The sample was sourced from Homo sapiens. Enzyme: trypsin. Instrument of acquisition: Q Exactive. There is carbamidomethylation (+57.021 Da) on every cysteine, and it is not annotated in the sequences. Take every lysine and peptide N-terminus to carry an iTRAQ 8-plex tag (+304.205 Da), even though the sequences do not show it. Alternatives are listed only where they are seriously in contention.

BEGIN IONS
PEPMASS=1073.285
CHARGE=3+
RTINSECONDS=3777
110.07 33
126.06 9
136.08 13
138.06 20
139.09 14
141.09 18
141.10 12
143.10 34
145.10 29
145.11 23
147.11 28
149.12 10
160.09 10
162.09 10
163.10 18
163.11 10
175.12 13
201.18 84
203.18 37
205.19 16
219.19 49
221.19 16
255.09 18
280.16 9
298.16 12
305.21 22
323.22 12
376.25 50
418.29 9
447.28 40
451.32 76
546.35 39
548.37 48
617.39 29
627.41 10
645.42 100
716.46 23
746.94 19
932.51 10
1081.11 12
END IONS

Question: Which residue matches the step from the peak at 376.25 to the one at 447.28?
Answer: The difference is 71.03, which corresponds to alanine (A), residue mass 71.04.

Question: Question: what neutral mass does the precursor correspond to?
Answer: 3216.833 Da, the result of (m/z minus 1.00728) times 3.

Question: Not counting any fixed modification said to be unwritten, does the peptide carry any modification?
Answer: Modifications to report: none.

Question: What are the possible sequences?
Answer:
* AAVAWEAGKPLSIEEIEVAPPK (prob. 99%)

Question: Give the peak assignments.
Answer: 645.42 is y(3) | 451.32 is y(1) | 376.25 is b(1) | 548.37 is y(2) | 447.28 is b(2) | 546.35 is b(3) | 617.39 is b(4) | 716.46 is y(4) | 305.21 is cleaved tag | 746.94 is b(9)(2+) | 1081.11 is b(15)(2+) | 932.51 is b(6) | 627.41 is y(3)-H2O